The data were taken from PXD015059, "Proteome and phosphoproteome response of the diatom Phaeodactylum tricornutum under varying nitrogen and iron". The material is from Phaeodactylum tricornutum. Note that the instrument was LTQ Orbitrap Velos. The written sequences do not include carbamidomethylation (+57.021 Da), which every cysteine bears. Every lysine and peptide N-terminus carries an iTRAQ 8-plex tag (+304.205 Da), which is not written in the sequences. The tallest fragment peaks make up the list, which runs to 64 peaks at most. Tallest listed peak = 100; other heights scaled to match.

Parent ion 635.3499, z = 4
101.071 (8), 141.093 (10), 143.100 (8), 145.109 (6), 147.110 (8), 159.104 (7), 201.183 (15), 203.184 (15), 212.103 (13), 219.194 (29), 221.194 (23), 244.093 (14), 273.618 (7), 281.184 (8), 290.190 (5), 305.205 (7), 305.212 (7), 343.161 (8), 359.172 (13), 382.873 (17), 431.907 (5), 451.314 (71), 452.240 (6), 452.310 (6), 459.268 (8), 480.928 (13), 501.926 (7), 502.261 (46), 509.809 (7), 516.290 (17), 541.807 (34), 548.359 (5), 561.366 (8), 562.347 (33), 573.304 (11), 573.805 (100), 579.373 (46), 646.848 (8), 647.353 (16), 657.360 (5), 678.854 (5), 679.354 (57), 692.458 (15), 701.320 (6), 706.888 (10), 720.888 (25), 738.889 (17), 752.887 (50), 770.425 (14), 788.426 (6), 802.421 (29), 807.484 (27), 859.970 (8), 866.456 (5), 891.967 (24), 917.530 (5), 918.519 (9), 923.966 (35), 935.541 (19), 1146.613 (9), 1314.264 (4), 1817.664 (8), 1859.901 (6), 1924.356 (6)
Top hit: M[Oxidation]M[Oxidation]KDPNFVQDLQK - confident, 99%
PTMs: oxidation on M1 and oxidation on M2
Calculated monoisotopic mass: 2537.3750 Da
Intensity explained: 58%
Backbone bonds with an ion: 10 of 12
Peak annotations: 101.071 (Q immonium) | 212.103 (int. PN) | 244.093 (int. QD) | 290.190 (y2++) | 305.212 (cleaved tag) | 343.161 (int. VQD) | 359.172 (int. PNF) | 451.314 (y1) | 452.240 (b1) | 452.310 (y1 M+1) | 459.268 (y5-H2O++) | 516.290 (b3++) | 561.366 (y2-H2O) | 562.347 (y2-NH3) | 573.805 (b4++) | 579.373 (y2) | 679.354 (b6++) | 692.458 (y3) | 701.320 (int. PNFVQD) | 752.887 (b7++) | 802.421 (b8++) | 807.484 (y4) | 866.456 (b9++) | 917.530 (y5-H2O) | 918.519 (y5-NH3) | 923.966 (b10++) | 935.541 (y5) | 1146.613 (b4)